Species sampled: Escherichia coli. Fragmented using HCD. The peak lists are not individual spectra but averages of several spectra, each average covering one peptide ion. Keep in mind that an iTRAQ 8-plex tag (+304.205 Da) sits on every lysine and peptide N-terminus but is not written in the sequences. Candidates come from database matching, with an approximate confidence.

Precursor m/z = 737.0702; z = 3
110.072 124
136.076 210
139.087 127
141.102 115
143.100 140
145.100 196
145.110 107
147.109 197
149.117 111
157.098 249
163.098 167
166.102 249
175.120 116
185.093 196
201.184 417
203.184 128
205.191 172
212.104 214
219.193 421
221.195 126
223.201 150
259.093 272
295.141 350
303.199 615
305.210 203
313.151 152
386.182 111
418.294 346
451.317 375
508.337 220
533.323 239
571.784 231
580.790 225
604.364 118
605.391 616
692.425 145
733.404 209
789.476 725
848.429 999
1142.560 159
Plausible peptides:
1. IN(+0.98)AEDPNTFLPSPGK (confident, 99%)
Modifications: deamidation on N2; Formula: C85[13C]14H157N23[15N]2O31; Share of listed intensity explained: 60%
Annotation:
157.10,int(PS-28)
185.09,int(PS)
212.10,int(PN)
295.14,int(PNT-18)
303.20,y3^2+
305.21,intact tag
313.15,int(PNT)
418.29,b1
451.32,y1
508.34,y2
533.32,b2
604.36,b3
605.39,y3
692.43,y4
733.40,b4
789.48,y5
848.43,b5
1142.56,b8-18